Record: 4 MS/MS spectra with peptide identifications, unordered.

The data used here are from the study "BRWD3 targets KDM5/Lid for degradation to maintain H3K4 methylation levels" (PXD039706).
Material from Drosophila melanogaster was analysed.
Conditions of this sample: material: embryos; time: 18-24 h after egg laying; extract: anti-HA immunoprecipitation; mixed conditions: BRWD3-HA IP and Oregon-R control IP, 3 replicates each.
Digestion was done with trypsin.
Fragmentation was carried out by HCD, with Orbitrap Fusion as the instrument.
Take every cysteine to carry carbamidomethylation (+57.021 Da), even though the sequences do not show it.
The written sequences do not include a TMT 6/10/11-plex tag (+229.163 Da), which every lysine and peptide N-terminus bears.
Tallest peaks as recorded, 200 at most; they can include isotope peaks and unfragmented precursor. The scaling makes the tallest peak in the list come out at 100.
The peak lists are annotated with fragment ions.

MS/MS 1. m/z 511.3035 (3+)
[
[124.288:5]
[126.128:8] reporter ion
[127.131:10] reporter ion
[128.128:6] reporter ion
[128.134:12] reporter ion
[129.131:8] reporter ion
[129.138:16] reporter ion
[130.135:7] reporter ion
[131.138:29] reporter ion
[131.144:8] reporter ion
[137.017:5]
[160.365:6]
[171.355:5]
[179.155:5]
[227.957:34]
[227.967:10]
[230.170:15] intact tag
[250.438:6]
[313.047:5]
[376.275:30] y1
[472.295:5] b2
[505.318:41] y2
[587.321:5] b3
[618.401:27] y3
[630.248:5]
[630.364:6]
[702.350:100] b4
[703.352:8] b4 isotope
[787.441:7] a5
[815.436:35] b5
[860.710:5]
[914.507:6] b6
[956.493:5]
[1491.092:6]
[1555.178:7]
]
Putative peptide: LEDDLVLEK - 99%

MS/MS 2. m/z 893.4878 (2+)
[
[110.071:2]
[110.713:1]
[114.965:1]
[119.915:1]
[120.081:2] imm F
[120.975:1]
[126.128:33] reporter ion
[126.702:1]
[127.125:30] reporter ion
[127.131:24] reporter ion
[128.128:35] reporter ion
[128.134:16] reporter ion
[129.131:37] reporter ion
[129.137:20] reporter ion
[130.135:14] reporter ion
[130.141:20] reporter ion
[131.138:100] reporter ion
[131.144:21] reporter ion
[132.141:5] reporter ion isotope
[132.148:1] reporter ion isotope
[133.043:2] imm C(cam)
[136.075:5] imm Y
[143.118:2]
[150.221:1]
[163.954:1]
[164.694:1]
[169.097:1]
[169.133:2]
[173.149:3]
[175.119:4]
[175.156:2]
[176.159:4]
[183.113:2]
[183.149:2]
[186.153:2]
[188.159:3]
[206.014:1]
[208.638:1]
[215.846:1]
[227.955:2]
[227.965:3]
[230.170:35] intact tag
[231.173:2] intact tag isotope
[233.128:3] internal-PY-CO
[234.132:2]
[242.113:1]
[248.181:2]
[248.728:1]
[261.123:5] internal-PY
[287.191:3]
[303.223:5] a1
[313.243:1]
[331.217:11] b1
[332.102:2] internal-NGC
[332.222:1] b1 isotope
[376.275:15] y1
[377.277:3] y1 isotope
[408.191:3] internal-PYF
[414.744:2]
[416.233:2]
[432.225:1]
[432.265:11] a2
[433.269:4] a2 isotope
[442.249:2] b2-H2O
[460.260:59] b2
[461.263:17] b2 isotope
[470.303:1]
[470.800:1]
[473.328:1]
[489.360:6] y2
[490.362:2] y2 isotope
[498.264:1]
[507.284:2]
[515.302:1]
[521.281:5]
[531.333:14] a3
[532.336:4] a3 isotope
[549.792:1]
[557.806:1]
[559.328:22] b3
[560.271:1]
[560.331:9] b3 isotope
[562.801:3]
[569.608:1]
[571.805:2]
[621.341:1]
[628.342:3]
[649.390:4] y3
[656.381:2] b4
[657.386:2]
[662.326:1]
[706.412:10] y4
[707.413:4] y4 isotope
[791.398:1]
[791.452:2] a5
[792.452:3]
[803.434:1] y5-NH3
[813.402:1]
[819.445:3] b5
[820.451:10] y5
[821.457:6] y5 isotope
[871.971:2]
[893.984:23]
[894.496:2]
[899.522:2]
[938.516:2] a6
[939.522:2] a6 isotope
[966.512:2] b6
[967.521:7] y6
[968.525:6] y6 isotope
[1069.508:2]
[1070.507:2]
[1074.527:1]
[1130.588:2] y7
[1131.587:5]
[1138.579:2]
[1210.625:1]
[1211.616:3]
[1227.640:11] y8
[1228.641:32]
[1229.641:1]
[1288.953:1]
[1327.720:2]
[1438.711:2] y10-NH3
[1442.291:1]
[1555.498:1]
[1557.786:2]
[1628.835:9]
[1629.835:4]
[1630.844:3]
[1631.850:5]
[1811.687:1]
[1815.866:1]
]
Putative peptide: TEVPYFNGCLK - 99%

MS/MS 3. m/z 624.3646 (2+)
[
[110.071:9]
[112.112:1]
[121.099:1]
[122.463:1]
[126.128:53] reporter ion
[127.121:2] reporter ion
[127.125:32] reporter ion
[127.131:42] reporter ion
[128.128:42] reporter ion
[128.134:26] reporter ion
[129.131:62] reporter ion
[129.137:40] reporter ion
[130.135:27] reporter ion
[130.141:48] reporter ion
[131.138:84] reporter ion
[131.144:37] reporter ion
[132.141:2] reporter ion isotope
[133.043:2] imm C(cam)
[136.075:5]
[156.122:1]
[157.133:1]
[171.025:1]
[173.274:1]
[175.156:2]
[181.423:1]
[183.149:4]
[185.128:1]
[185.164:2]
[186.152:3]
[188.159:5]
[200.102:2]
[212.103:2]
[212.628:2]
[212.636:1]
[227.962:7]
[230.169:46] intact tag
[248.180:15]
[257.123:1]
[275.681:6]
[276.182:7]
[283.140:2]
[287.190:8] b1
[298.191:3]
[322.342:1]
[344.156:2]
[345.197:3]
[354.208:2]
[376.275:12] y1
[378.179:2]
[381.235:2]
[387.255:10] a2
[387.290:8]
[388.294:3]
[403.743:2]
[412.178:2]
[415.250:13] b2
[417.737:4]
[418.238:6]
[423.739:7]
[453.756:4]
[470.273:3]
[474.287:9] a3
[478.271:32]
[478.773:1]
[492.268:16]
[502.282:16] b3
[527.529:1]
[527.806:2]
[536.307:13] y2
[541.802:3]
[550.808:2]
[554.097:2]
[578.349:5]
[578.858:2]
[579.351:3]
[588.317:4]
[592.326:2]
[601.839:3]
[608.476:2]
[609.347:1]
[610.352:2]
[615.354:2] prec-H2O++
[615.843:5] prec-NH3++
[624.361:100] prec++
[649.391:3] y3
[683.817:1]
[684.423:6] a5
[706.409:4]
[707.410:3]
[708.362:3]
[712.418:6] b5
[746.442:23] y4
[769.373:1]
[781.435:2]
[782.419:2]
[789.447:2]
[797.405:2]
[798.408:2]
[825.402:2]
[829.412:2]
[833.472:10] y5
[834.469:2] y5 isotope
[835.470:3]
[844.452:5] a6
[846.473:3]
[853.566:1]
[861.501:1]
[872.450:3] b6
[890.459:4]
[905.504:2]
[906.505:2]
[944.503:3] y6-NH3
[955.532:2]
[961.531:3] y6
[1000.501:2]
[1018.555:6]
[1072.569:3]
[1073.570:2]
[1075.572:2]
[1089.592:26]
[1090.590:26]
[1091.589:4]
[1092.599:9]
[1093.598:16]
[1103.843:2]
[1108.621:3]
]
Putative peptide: GQSPLCK - 99%

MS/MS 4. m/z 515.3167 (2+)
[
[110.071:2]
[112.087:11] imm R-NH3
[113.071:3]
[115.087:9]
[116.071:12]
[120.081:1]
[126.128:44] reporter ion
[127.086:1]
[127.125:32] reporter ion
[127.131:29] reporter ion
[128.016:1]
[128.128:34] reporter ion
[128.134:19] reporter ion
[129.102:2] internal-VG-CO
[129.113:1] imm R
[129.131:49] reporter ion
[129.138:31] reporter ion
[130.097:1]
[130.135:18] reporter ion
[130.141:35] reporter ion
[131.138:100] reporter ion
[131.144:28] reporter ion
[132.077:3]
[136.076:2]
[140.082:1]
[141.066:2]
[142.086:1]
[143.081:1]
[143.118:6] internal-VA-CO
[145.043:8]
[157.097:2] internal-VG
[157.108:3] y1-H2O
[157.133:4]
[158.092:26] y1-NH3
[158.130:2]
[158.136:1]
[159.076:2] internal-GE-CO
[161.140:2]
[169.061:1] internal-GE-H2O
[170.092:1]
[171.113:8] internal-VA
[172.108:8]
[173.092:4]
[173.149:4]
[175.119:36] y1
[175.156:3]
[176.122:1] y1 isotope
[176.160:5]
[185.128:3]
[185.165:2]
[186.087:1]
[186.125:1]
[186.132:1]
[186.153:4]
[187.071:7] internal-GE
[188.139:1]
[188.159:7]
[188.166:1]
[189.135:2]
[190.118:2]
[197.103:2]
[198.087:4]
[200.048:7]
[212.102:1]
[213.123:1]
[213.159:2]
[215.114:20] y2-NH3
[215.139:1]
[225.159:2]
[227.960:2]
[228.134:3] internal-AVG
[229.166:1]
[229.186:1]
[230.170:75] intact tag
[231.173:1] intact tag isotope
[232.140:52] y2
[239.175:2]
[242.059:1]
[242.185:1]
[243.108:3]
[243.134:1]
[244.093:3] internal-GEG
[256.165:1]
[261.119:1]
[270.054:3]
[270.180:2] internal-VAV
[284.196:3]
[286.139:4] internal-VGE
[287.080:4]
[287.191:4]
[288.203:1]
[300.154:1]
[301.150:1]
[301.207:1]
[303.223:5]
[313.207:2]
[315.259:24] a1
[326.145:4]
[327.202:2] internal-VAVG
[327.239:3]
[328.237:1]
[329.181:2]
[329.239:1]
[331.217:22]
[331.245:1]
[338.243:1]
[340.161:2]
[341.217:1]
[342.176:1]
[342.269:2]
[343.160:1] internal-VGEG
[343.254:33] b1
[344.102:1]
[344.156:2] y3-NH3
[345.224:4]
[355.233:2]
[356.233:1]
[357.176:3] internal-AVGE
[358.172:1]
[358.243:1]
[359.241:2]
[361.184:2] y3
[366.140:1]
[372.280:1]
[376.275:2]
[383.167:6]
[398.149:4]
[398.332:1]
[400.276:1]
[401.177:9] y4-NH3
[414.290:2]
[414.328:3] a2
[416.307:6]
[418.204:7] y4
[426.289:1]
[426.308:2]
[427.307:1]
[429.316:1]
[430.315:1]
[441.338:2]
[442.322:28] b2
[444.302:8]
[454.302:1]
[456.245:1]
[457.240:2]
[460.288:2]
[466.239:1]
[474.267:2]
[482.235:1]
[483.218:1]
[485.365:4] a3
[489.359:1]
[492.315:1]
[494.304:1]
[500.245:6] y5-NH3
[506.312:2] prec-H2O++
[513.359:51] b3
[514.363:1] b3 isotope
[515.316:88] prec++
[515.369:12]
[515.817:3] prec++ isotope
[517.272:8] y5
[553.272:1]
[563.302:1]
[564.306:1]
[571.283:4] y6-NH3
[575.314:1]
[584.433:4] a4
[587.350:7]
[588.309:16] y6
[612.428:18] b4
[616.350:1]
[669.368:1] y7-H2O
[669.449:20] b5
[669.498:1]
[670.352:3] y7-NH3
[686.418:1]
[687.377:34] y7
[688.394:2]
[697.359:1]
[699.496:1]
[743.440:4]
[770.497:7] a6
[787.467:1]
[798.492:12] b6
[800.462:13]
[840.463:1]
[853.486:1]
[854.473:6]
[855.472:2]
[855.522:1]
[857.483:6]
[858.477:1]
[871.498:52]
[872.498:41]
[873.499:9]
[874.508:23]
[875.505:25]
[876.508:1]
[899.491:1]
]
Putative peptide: IVAVGEGR - 99%